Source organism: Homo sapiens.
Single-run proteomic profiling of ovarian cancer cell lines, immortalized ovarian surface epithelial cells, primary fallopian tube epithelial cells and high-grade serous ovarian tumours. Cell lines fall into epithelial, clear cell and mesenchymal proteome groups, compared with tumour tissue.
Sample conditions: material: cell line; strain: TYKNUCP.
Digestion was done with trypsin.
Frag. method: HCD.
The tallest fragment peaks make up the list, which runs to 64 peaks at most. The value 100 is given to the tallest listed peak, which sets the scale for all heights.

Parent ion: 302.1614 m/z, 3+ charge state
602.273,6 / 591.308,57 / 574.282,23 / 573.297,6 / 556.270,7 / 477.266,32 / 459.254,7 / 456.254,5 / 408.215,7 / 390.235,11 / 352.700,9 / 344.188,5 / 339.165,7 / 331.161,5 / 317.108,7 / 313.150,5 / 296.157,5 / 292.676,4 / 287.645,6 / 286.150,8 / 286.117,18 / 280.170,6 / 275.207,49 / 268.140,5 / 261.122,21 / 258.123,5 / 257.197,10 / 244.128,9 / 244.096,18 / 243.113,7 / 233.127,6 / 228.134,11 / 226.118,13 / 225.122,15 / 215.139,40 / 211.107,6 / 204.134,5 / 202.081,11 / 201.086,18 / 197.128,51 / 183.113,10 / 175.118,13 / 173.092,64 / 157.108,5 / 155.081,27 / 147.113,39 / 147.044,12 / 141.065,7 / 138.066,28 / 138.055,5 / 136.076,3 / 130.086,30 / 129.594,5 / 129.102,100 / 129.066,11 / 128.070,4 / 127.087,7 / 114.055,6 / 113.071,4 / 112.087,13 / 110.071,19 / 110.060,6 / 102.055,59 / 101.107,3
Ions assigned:
147.113,y1+
275.207,y2+
390.235,y3+
477.266,y4+
591.308,y5+
296.157,y5++
352.700,y6++
201.086,b2+
129.102,y1-H2O+
130.086,y1-NH3+
257.197,y2-H2O+
129.594,y2-NH3++
459.254,y4-H2O+
573.297,y5-H2O+
574.282,y5-NH3+
287.645,y5-NH3++
344.188,y6-NH3++
408.215,y7-H2O++
173.092,a2+
313.150,int SDK-H2O
317.108,int NSD
331.161,int SDK
101.107,imm K
102.055,imm E
Matches:
1. AELNSDKK, probability 0.99
Modified residues: none
Molecular formula: C37H65N11O15
Intensity explained: 55%
Protein: AP-1 complex subunit beta-1 (AP1B1, Q10567)
Measured neutral mass: 903.462 Da
Residues the ladder does not order: A1-E2